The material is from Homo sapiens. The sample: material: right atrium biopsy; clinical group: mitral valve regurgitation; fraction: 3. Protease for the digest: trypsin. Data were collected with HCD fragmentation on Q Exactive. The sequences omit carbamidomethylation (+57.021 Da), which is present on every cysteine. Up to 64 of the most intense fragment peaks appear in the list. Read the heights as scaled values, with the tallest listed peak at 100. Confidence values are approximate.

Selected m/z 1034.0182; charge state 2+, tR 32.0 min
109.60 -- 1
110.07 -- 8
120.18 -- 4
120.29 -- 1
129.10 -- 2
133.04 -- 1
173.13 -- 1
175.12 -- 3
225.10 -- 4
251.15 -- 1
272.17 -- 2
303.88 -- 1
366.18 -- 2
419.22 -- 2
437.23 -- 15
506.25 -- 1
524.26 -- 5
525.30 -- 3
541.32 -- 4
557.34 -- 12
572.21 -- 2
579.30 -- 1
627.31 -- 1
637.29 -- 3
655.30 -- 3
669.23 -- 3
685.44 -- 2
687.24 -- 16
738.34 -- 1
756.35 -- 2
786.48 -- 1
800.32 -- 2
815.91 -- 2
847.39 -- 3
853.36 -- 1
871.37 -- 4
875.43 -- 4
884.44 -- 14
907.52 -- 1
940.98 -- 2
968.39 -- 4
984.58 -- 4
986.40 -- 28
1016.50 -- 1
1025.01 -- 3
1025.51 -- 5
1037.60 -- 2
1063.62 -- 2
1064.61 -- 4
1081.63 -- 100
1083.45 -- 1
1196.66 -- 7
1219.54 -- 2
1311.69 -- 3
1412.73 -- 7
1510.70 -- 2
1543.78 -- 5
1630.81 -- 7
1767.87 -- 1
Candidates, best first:
* WLHSMTDDPPTTKPLTAR, 99%
Mass error: -1.8 ppm | Protein: NADH dehydrogenase [ubiquinone] 1 alpha subcomplex subunit 12 (NDUFA12, Q9UI09) | Protein positions: 89-106 | Residues the ladder does not order: P10-T11, P14-A17
Interpreted peaks:
175.12 y1
557.34 y5
685.44 y6
786.48 y7
984.58 y9
1081.63 y10
541.32 y10^2
1196.66 y11
1311.69 y12
1412.73 y13
1543.78 y14
1630.81 y15
815.91 y15^2
1767.87 y16
884.44 y16^2
940.98 y17^2
437.23 b3
524.26 b4
655.30 b5
756.35 b6
871.37 b7
986.40 b8
1083.45 b9
1510.70 b13
1063.62 y10-18
1064.61 y10-17
875.43 y16-18^2
419.22 b3-18
506.25 b4-18
637.29 b5-18
738.34 b6-18
853.36 b7-18
968.39 b8-18
272.17 a2
627.31 a5
1025.01 precursor-18^2
1025.51 precursor-17^2
225.10 internal HS
251.15 internal LH
525.30 internal PPTTK
110.07 imm(H)